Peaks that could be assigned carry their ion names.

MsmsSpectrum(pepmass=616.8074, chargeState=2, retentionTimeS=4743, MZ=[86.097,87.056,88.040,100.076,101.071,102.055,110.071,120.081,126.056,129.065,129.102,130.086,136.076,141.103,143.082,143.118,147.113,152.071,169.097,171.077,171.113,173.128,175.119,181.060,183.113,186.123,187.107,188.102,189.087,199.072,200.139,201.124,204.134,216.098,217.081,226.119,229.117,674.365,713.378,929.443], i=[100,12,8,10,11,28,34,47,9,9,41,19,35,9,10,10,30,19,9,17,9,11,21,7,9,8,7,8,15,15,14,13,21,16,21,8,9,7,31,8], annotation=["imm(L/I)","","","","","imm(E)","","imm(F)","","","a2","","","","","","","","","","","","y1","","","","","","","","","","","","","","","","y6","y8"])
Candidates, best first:
1. VGFSEPLAC(cam)PR (confidence 45%)
2. something else (confidence 55%)
Observed mass: 1231.600 Da

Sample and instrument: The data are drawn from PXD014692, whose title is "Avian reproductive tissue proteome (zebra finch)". Material from Taeniopygia guttata was analysed. Gonads dounced in RIPA buffer, 150 µg protein run on NuPAGE gel, 4 molecular-weight fractions per sample, in-gel trypsin digestion, StageTip desalting; EASY-nLC 1200 C18 215-min gradient, Q Exactive HF Top20 DDA, MaxQuant LFQ. Conditions of this sample: run type: fraction series; extract: RIPA buffer protein extract, SDS-PAGE in-gel tryptic digest. For digestion, trypsin was used. Fragmentation type: HCD.